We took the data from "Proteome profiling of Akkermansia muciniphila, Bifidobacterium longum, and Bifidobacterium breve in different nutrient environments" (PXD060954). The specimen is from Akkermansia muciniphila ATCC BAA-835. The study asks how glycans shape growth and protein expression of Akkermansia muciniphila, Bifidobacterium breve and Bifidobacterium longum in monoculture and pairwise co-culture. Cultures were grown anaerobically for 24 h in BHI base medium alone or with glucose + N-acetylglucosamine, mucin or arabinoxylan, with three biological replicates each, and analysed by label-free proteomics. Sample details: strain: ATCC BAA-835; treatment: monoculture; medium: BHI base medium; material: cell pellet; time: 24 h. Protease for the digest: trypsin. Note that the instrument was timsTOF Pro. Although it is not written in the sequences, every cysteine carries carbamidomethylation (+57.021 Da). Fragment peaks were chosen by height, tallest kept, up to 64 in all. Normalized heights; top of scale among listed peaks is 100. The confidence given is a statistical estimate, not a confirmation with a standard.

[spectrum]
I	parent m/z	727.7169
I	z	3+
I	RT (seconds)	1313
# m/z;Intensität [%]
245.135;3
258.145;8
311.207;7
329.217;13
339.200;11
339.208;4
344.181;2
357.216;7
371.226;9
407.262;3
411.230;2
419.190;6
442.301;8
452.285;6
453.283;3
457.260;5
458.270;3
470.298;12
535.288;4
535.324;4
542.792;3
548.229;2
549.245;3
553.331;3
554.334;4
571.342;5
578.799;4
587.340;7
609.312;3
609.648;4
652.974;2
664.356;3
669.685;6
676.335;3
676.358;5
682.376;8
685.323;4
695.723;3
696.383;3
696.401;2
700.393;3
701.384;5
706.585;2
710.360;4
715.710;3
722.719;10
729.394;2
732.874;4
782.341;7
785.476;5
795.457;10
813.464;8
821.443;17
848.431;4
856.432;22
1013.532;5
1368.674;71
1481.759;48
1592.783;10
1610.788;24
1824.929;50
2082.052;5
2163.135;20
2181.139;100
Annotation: 587.340 (y5), 821.443 (y7 +PH), 411.230 (y7(2+)), 535.288 (y9(2+) +FT), 578.799 (y10(2+) +S), 1368.674 (y12 +PD), 1481.759 (y13 +L), 1610.788 (y14 +E), 856.432 (y15(2+) +T), 1824.929 (y16 +L), 2082.052 (y19 +GSI), 357.216 (b4), 470.298 (b5 +L), 571.342 (b6 +T), 700.393 (b7 +E), 813.464 (b8 +L), 258.145 (y2-H2O), 371.226 (y3-H2O), 676.335 (y12-NH3(2+)), 732.874 (y13-NH3(2+)), 1592.783 (y14-H2O), 339.200 (b4-H2O), 452.285 (b5-H2O), 553.331 (b6-H2O), 682.376 (b7-H2O), 795.457 (b8-H2O), 329.217 (a4), 442.301 (a5), 785.476 (a8), 2181.139 (parent), 344.181 (internal LTE), 548.229 (internal PDSFT)
Likeliest peptide: VGSILTELPDSFTPHPTLEK (prob. 99%)
Modified residues: none
Molecular formula: C99H157N23O32
Theoretical neutral mass: 2180.1365 Da
Share of listed intensity explained: 77%
From protein: oxoglutarate dehydrogenase (succinyl-transferring) (Amuc_1693, B2UM67)
Residues: 542-561
Species: Akkermansia muciniphila
Stretches of unproven order: G2-I4, P9-D10, F12-T13, P14-H15, P16-K20